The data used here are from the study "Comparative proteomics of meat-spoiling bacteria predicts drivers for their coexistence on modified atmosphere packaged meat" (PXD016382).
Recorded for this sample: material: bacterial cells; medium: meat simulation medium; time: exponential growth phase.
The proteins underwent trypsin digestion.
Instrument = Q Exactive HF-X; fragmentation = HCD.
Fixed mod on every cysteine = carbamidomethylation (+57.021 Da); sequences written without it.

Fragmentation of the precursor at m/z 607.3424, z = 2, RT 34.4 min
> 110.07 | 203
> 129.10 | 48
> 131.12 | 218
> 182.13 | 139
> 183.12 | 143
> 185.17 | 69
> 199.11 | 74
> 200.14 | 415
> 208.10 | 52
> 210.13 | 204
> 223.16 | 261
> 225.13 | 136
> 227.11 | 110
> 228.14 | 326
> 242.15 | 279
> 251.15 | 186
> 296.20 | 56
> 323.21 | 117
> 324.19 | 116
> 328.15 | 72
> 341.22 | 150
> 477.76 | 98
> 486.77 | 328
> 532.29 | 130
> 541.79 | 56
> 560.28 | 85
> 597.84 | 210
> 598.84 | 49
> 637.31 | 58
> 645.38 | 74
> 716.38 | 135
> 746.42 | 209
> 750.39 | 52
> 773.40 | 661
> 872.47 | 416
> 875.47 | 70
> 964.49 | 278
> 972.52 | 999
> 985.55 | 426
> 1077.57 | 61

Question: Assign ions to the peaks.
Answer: 225.13 b2-NH3; 242.15 b2; 328.15 PET internal; 477.76 y9-H2O++; 486.77 y9++; 532.29 y5; 541.79 y10-H2O++; 645.38 y6; 746.42 y7; 875.47 y8; 972.52 y9

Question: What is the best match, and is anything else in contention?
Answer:
  IQPETIAQASR - high, 90%
Probably co-isolated: QVIVGGVNSPSR (2+, m/z 606.85): 228.14 b2; 341.22 b3; 560.28 y5; 716.38 y7; 773.40 y8; 872.47 y9; 985.55 y10